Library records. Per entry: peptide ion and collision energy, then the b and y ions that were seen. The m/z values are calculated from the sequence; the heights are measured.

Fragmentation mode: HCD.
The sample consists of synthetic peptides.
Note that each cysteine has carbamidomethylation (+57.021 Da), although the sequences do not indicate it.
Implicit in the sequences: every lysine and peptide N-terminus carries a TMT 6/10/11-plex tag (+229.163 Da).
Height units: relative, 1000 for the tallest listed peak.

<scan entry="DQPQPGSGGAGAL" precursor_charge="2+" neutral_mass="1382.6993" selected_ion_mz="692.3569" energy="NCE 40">
<mz>132.102 203.139 260.160 345.197 473.256 570.308 686.347 698.367 852.441 911.458 939.473 996.495 1053.516</mz>
<RelativeIntensity>130 70 20 290 720 180 50 1000 50 20 30 10 40</RelativeIntensity>
<annotation>"y1" "y2" "y3" "b1" "b2" "b3" "y9" "b4" "b6" "y11" "b7" "b8" "b9"</annotation>
</scan>

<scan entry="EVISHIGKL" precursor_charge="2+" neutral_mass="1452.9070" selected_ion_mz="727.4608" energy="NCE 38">
<mz>359.213 398.766 442.282 458.281 489.360 546.381 548.358 571.365 658.397 659.465 661.913 795.456 796.524 883.556 908.540 965.562 996.640 1095.709</mz>
<RelativeIntensity>790 60 60 820 130 1000 30 590 470 500 370 490 330 650 270 80 310 190</RelativeIntensity>
<annotation>"b1" "y5++" "y6++" "b2" "y2" "y3" "y8++" "b3" "b4" "y4" "b8++" "b5" "y5" "y6" "b6" "b7" "y7" "y8"</annotation>
</scan>

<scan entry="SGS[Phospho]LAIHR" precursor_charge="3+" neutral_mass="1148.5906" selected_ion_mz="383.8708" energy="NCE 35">
<mz>156.593 175.119 213.135 248.653 312.178 317.202 374.224 425.262 496.299 725.343</mz>
<RelativeIntensity>180 750 150 70 1000 120 320 710 420 10</RelativeIntensity>
<annotation>"y2++" "y1" "y3++" "y4++" "y2" "b1" "b2" "y3" "y4" "b5"</annotation>
</scan>

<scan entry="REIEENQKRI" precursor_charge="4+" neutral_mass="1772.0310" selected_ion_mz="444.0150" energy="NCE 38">
<mz>132.102 193.639 258.161 288.203 314.703 323.234 379.224 387.263 443.745 495.952 500.767 508.806 564.796 573.327 629.869 694.391</mz>
<RelativeIntensity>90 300 320 80 80 50 570 140 1000 770 570 580 420 990 310 100</RelativeIntensity>
<annotation>"y1" "b1++" "b2++" "y2" "b3++" "y3++" "b4++" "y4++" "b5++" "b8+++" "b6++" "y6++" "b7++" "y7++" "y8++" "y9++"</annotation>
</scan>

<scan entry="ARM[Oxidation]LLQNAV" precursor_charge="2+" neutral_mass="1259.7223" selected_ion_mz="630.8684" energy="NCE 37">
<mz>118.086 189.123 301.207 303.166 359.218 415.760 431.225 457.308 479.789 536.810 572.329 830.512 958.571 1072.614</mz>
<RelativeIntensity>172 379 69 138 103 172 69 138 414 1000 276 69 69 34</RelativeIntensity>
<annotation>"y1" "y2" "b1" "y3" "b4++" "b5++" "y4" "b2" "b6++" "b7++" "b8++" "b5" "b6" "b7"</annotation>
</scan>

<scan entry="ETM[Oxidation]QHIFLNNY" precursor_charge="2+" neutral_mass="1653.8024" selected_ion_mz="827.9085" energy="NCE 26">
<mz>296.124 359.213 410.167 436.710 493.252 523.251 566.787 607.296 623.329 670.320 680.350 735.354 737.372 783.404 872.413 920.462 985.497 1132.566 1245.650 1359.693</mz>
<RelativeIntensity>70 160 100 670 760 80 1000 50 640 170 690 170 510 60 540 70 680 270 140 30</RelativeIntensity>
<annotation>"y2" "b1" "y3" "b5++" "b6++" "y4" "b7++" "b3" "b8++" "y5" "b9++" "b4" "b10++" "y6" "b5" "y7" "b6" "b7" "b8" "b9"</annotation>
</scan>

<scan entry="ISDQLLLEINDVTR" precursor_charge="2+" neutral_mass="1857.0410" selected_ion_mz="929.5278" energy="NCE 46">
<mz>175.119 276.167 343.254 375.235 430.286 490.262 545.313 604.305 673.372 717.389 786.456 846.432 899.540 959.516 1012.624 1072.600 1141.667 1185.684 1313.742 1515.801</mz>
<RelativeIntensity>730 180 350 670 150 100 1000 60 840 160 640 40 280 60 50 40 40 10 40 10</RelativeIntensity>
<annotation>"y1" "y2" "b1" "y3" "b2" "y4" "b3" "y5" "b4" "y6" "b5" "y7" "b6" "y8" "b7" "y9" "b8" "y10" "y11" "y13"</annotation>
</scan>